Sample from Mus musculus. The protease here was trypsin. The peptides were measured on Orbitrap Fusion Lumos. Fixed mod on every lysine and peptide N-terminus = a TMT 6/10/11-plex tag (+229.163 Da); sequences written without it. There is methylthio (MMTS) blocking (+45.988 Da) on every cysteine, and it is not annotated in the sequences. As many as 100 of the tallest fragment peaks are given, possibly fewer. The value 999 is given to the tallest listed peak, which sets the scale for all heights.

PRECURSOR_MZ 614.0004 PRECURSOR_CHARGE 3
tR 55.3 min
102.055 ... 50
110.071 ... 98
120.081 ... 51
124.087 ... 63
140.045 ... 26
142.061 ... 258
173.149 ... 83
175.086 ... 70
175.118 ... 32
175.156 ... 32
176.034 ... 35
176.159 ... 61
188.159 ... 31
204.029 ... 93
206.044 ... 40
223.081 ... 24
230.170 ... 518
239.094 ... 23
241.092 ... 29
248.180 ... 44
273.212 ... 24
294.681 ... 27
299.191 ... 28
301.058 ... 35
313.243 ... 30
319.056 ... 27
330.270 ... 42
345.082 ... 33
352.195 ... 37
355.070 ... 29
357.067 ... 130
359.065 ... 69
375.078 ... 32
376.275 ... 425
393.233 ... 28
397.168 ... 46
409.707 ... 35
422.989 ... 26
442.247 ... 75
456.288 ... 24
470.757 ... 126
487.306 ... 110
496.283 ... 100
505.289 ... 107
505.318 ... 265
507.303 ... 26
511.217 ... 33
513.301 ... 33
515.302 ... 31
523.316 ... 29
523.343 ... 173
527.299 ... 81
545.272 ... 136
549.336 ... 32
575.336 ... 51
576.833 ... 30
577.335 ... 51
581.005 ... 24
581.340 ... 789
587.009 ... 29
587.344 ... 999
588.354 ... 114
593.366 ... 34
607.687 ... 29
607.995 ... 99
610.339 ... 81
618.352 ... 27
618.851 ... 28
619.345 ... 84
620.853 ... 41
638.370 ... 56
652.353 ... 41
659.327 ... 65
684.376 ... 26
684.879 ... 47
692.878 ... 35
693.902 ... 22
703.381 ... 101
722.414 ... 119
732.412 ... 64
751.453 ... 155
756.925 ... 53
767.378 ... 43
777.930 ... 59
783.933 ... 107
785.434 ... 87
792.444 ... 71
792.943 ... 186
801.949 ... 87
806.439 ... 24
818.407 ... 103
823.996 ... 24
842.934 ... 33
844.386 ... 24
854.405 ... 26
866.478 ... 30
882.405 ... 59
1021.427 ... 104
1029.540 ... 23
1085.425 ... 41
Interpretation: S(+79.97)GKYDLDFK
Probability correct: 0.99
Other candidates: none
Mods: phosphorylation on S1
Molecular formula: C73[13C]12H134N14[15N]3O25P
Precursor mass error: +0.3 ppm
Share of listed intensity explained: 34%
Cleavages seen: 8 of 8
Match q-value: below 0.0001
Protein match: Alpha-enolase (Eno1, P17182)
Organism: Mus musculus
Stretches of unproven order: none
Fragment matches: imm. F (120.08); whole tag (230.17); y1 (376.28); b1 (397.17); b5-H3PO4++ (496.28); y2 (523.34); b5++ (545.27); prec-H3PO4+++ (581.34); prec-H2O+++ (608.00); b7-H3PO4++ (610.34); y3 (638.37); b7++ (659.33); y7++ (693.90); y8++ (722.41); y4 (751.45); y5 (866.48); y6 (1029.54)